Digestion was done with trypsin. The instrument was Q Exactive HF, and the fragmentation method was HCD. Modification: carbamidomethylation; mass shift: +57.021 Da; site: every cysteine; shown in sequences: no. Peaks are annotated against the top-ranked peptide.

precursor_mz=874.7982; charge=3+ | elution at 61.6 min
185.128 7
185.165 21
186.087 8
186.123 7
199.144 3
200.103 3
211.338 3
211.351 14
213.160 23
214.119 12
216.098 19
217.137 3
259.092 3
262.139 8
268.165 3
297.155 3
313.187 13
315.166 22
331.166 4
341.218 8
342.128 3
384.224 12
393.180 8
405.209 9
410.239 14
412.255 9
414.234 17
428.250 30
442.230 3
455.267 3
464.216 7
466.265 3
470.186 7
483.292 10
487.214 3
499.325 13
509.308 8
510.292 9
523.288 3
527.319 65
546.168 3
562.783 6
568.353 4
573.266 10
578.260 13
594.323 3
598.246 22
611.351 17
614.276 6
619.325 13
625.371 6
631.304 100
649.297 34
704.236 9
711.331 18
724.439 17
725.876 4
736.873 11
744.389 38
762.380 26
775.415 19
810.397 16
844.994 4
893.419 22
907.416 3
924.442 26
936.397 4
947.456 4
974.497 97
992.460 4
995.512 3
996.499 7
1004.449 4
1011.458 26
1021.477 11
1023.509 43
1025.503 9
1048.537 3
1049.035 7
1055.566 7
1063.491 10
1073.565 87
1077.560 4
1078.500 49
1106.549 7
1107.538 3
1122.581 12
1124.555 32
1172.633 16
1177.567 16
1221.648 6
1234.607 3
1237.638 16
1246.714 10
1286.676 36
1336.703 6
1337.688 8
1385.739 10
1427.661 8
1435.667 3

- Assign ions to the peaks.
  405.209 y3; 631.304 y5; 744.389 y6; 974.497 y8; 1073.565 y9; 1172.633 y10; 1286.676 y11; 1385.739 y12; 1048.537 y18++; 213.160 b2; 428.250 b4; 527.319 b5; 996.499 b9; 1124.555 b10; 1237.638 b11; 1336.703 b12; 614.276 y5-NH3; 410.239 b4-H2O; 509.308 b5-H2O; 510.292 b5-NH3; 1106.549 b10-H2O; 1107.538 b10-NH3; 185.165 a2; 499.325 a5; 186.123 int(VN-CO); 199.144 int(VV); 214.119 int(VN); 216.098 int(SQ); 297.155 int(VSQ-H2O); 313.187 int(VNV); 315.166 int(VSQ); 341.218 int(QLV); 342.128 int(PED); 412.255 int(VNVV); 414.234 int(VSQV); 470.186 int(PEDQ); 598.246 int(PEDQQ); 711.331 int(PEDQQL); 1049.035 y18++ 13C

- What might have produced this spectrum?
  1) IVSQVPEDQQLVNVVVMLPETER [near certain, 99%]